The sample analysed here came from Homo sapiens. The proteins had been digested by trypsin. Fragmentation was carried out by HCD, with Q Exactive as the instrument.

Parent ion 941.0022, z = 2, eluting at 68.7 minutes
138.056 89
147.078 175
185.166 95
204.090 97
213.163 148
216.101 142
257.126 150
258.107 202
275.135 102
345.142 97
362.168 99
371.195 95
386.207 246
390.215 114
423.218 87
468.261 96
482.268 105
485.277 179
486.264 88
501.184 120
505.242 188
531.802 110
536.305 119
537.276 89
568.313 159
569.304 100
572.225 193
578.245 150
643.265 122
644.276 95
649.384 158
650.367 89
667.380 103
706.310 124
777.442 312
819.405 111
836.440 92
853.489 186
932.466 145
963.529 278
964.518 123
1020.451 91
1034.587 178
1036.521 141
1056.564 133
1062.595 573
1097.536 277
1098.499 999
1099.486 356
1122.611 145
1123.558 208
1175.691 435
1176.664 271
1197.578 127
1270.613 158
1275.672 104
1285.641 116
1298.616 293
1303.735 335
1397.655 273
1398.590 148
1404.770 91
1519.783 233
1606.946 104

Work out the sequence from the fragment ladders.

Neutral mass 1879.990 Da (precursor m/z 941.0022, 2+).

The y ladder begins at 19.018 (water plus a proton) and is read from the C-terminus:
y1 147.078: +128.060 = Q
y2 275.135: +128.057 = Q
y3 362.168: +87.033 = S
y5 578.245: +216.077 = maybe D + T, or E + S; order not shown
y6 706.310: +128.065 = Q
y7 819.405: +113.095 = L/I
Gap between the last y ion and the whole peptide (MH+): 1061.59 = a stretch of undetermined residues

Stepping through the b ions from the N-terminus, beginning from a proton (1.007):
b 423.218: +422.211 = a stretch of undetermined residues
b 536.305: +113.087 = L/I
b 649.384: +113.079 = L/I
b 777.442: +128.058 = Q
b 963.529: +186.087 = W
b 1062.595: +99.066 = V
b 1175.691: +113.096 = L/I
b 1303.735: +128.044 = Q
b 1404.770: +101.035 = T
b 1519.783: +115.013 = D
From: last b ion; to: whole peptide (MH+ - H2O); difference: 343.20 = a stretch of undetermined residues

That gives [422.211]LLQWVLQTDSQQ; these steps do not settle the rest. L is written for L/I.

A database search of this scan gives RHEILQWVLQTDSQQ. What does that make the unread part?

The gap of 422.211 is RHE, calculated 422.203.
Total: 1879.954 Da calculated, 1879.990 Da from the precursor.

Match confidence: 0.99
Ions assigned: 1062.595 [b8], 1175.691 [b9], 1303.735 [b10], 777.442 [b6], 963.529 [b7], 1519.783 [b12], 258.107 [y2-NH3], 147.078 [y1], 649.384 [b5], 257.126 [y2-H2O], 578.245 [y5], 932.466 [prec-NH3^2+], 706.310 [y6], 536.305 [b4], 819.405 [y7], 531.802 [b8^2+], 482.268 [b7^2+], 275.135 [y2], 362.168 [y3], 345.142 [y3-NH3], 1404.770 [b11], 423.218 [b3]
Likely also present: LEQELFSGGNTGINFEK/2 at m/z 941.98, with 371.195 [b3], 537.276 [y4], 1036.521 [y10], 1270.613 [y12]